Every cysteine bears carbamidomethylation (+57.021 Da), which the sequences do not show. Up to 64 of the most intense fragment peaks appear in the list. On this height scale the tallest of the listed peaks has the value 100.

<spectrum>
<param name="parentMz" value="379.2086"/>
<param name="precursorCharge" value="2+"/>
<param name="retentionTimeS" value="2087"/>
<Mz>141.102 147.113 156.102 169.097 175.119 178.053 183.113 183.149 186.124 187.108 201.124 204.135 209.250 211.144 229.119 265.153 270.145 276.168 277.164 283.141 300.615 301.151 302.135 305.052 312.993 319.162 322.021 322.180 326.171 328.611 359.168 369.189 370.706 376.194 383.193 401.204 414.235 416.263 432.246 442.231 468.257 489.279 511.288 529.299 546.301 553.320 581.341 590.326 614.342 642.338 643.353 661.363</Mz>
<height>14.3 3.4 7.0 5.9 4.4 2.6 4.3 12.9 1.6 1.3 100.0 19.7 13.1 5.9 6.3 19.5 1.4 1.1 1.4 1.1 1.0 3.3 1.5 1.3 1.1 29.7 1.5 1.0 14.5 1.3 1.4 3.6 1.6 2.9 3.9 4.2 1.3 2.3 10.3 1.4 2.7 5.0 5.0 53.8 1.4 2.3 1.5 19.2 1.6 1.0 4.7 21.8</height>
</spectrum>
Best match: DIPIDGK [high, 98%]
Calculated monoisotopic mass: 756.4018 Da | Intensity explained: 67% | Cleavages seen: 5 of 6 | Protein: Complement component C8 beta chain (C8b, Q8BH35) | Taxon: Mus musculus | Measured neutral mass: 756.403 Da | Order not fixed by the main ion series: D1-I2
Fragment annotation:
a2: 201.124
y5: 529.299
y3: 319.162
y2: 204.135
y5 2+: 265.153
b3: 326.171
internal IP-CO: 183.149
y4: 432.246
b2: 229.119
internal IP: 211.144
y5-H2O: 511.288
internal PIDG: 383.193
y1: 147.113
y3-H2O: 301.151
y2-H2O: 186.124
y3-NH3: 302.135
y4-H2O: 414.235
y2-NH3: 187.108
Further peaks fit a co-eluting peptide: RPDVLHQLR (3+, m/z 378.56): y1 175.119, b3 369.189, y3 416.263, b4 468.257, y4 553.320, b5 581.341

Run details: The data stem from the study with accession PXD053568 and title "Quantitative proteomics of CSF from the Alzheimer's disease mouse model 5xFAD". The sample was prepared from Mus musculus. Sample conditions: material: cerebrospinal fluid. Proteins were cut into peptides with trypsin. Setup: Q Exactive HF, HCD.